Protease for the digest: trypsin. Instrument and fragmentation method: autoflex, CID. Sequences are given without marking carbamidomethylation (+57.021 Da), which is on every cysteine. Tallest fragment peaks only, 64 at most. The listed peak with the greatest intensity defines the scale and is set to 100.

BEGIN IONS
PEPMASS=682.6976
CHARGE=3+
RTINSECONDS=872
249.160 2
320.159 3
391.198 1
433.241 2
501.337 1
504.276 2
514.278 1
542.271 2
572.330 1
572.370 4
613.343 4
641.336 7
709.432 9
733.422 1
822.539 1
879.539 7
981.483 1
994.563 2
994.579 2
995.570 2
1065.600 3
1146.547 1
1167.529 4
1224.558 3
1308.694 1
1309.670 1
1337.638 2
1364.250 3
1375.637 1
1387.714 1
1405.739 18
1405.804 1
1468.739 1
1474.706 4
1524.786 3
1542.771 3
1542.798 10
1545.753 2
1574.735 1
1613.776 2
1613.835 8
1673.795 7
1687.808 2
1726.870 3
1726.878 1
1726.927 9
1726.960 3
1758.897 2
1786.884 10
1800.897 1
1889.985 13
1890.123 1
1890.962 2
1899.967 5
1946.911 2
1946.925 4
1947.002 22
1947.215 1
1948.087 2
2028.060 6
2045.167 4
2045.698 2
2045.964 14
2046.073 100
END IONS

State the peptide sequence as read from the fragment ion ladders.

The precursor's neutral mass is 2045.071 Da, given m/z 682.6976 and charge 3+.

y series, C-terminal end first, starting from the mass of water plus a proton (19.018):
y? 501.337: +482.319 = an open gap
y? 572.370: +71.033 = A
y? 709.432: +137.062 = H
y? 879.539: +170.107 = possibly A + V, or G + L/I (order not shown)
y? 994.563: +115.024 = D
y? 1065.600: +71.037 = A
y? 1308.694: +243.094 = possibly D + Q, or E + N, or G + W (order not shown)
y? 1405.739: +97.045 = P
y? 1542.798: +137.059 = H
y? 1613.835: +71.037 = A
y? 1726.927: +113.092 = L/I
y? 1889.985: +163.058 = Y
y? 1947.002: +57.017 = G
The gap from the last y ion to the whole peptide (MH+) is 99.08, which corresponds to V

With a proton (1.007) as the starting point, the b ladder from the N-terminus reads:
b? 320.159: +319.152 = possibly R + Y (order not shown)
b? 433.241: +113.082 = L/I
b? 504.276: +71.035 = A
b? 641.336: +137.060 = H
b? 981.483: +340.147 = an open gap
b? 1167.529: +186.046 = possibly A + D, or E + G (order not shown)
b? 1224.558: +57.029 = G
b? 1337.638: +113.080 = L/I
b? 1474.706: +137.068 = H
b? 1545.753: +71.047 = A
b? 1673.795: +128.042 = Q
b? 1786.884: +113.089 = L/I
b? 1899.967: +113.083 = L/I
From the final b ion to the full peptide (MH+, water subtracted): 128.10 = K

Putting the steps together: VGYLAHP[243.094]ADGLHAQLLK. This is not a full sequence. Any L could be I.

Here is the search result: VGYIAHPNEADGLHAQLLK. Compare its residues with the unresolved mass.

- NE: calculated 243.086, observed 243.094
Peptide mass: 2045.069 Da (calculated).

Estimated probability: 99%
Peak labels:
* 320.16 = b3
* 433.24 = b4
* 501.34 = y4
* 504.28 = b5
* 572.37 = y5
* 613.34 = a6
* 641.34 = b6
* 709.43 = y6
* 879.54 = y8
* 981.48 = b9
* 994.56 = y9
* 1065.60 = y10
* 1167.53 = b11
* 1224.56 = b12
* 1308.69 = y12
* 1337.64 = b13
* 1387.71 = y13-H2O
* 1405.74 = y13
* 1474.71 = b14
* 1524.79 = y14-H2O
* 1542.80 = y14
* 1545.75 = b15
* 1613.84 = y15
* 1673.80 = b16
* 1726.93 = y16
* 1758.90 = a17
* 1786.88 = b17
* 1889.99 = y17
* 1899.97 = b18
* 1947.00 = y18
* 2046.07 = precursor